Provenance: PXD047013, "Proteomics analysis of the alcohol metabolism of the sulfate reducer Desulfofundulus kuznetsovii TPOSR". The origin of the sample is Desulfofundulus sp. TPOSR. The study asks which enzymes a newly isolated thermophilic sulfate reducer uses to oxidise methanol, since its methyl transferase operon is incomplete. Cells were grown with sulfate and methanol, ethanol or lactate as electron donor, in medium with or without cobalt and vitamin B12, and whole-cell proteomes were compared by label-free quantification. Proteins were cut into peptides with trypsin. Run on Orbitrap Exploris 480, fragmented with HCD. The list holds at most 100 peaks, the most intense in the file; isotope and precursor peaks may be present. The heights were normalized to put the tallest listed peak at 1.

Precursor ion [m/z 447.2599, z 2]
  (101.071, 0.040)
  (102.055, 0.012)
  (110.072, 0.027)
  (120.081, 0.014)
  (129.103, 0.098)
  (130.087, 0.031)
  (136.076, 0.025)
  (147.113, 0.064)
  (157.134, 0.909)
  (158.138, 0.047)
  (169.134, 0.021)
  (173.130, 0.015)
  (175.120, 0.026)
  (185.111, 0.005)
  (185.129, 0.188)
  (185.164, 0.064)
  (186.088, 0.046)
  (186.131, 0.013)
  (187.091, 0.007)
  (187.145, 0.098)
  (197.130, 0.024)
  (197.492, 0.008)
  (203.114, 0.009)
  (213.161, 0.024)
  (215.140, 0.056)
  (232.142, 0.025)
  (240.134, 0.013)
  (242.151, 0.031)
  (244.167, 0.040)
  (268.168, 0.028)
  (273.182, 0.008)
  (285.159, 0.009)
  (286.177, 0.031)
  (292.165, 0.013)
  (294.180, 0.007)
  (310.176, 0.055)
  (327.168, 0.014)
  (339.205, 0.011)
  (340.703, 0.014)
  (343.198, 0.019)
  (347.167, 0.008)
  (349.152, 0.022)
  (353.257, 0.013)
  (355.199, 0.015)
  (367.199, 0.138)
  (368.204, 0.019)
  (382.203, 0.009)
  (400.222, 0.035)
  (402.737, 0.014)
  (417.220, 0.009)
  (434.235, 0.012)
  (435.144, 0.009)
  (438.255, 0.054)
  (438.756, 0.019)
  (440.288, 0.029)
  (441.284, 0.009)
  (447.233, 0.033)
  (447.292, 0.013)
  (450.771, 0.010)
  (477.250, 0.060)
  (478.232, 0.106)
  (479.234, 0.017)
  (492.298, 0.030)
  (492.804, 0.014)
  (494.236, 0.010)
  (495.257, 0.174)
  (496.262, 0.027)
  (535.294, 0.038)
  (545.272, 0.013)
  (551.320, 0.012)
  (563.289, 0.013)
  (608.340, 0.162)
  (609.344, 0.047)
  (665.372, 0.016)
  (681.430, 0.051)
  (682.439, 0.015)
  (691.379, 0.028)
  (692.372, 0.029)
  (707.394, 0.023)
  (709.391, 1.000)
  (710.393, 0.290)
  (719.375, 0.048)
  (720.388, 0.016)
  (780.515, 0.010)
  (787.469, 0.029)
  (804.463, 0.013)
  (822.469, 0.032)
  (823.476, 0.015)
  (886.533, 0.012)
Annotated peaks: y1 +K = 147.113, y2 +Y = 310.176, y3 +G = 367.199, y4 +Q = 495.257, y5 +L = 608.340, y6 +T = 709.391, y6++ = 355.199, y7 +I = 822.469, b2 +AI = 185.129, b3 +T = 286.177, y1-H2O = 129.103, y1-NH3 = 130.087, y2-H2O = 292.165, y4-H2O = 477.250, y4-NH3 = 478.232, y6-H2O = 691.379, y7-H2O = 804.463, y7-H2O++ = 402.737, b3-H2O = 268.168, a2 = 157.134, prec-H2O++ = 438.255, internal QG = 186.088, internal IT-CO = 187.145, internal IT-H2O = 197.130, internal IT = 215.140, internal LQ = 242.151, internal TLQ = 343.198, internal QGY = 349.152, internal TLQG = 400.222, imm(Q) = 101.071, imm(Y) = 136.076, a2 isotope = 158.138, b2 isotope = 186.131, internal QG isotope = 187.091, y3 isotope = 368.204, prec-H2O++ isotope = 438.756, y4-NH3 isotope = 479.234, y4 isotope = 496.262, y5 isotope = 609.344, y6 isotope = 710.393, y7 isotope = 823.476
Proposed peptide: AITLQGYK (almost certain)
PTMs: none; Formula: C41H68N10O12; Monoisotopic mass: 892.5018 Da; Precursor error: +3.8 ppm; Intensity explained: 82%; Bonds covered: 7 of 7; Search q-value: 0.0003; Measured neutral mass: 892.505 Da; Stretches of unproven order: none